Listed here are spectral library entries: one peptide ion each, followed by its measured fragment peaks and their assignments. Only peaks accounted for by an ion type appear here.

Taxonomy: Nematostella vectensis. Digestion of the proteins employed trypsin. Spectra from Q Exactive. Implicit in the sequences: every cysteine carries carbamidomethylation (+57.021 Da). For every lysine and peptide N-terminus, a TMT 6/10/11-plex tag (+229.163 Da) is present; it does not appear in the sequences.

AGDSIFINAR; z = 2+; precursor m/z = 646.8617
BEGIN PEAKS
112.087 155 <imm. R-NH3>
120.080 999 <imm. F>
158.092 263 <y1-NH3>
175.118 911 <y1>
186.086 114 <int(NA)>
229.129 157 <y2-NH3>
230.169 920 <whole tag>
246.155 155 <y2>
273.211 220 <a1>
301.206 241 <b1>
343.171 250 <y3-NH3>
358.227 73 <b2>
360.197 99 <y3>
473.253 734 <b3>
473.281 67 <y4>
560.285 381 <b4>
620.349 102 <y5>
673.368 825 <b5>
733.432 82 <y6>
933.520 177 <b7>
992.511 266 <y9>
1047.563 147 <b8>
END PEAKS
Estimated probability: 99%

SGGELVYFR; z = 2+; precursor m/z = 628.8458
BEGIN PEAKS
102.055 108 <imm. E>
112.087 123 <imm. R-NH3>
120.081 400 <imm. F>
136.075 530 <imm. Y>
157.108 67 <y1-H2O>
158.092 183 <y1-NH3>
175.118 883 <y1>
230.169 999 <whole tag>
305.160 159 <y2-NH3>
317.201 137 <b1>
468.223 75 <y3-NH3>
560.287 311 <b4>
645.375 72 <a5>
673.369 547 <b5>
697.399 92 <y5>
744.441 105 <a6>
772.437 473 <b6>
935.501 140 <b7>
940.481 115 <y8>
END PEAKS
Estimated probability: 99%

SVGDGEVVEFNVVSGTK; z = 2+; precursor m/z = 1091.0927
BEGIN PEAKS
120.081 56 <imm. F>
230.169 888 <whole tag>
289.206 85 <a1>
317.201 370 <b1>
376.275 348 <y1>
388.274 130 <a2>
416.269 248 <b2>
473.291 112 <b3>
477.322 160 <y2>
516.332 54 <y3-H2O>
534.343 372 <y3>
588.317 999 <b4>
621.375 731 <y4>
645.338 83 <b5>
720.443 391 <y5>
746.385 134 <a6>
774.380 523 <b6>
819.511 158 <y6>
845.453 88 <a7>
873.449 466 <b7>
933.553 180 <y7>
972.516 411 <b8>
1080.622 236 <y8>
1101.560 332 <b9>
1209.663 260 <y9>
1248.627 151 <b10>
1308.732 203 <y10>
1362.669 231 <b11>
1407.800 95 <y11>
1461.736 179 <b12>
1560.807 145 <b13>
1593.862 273 <y13>
1765.913 102 <y15>
END PEAKS
Estimated probability: 99%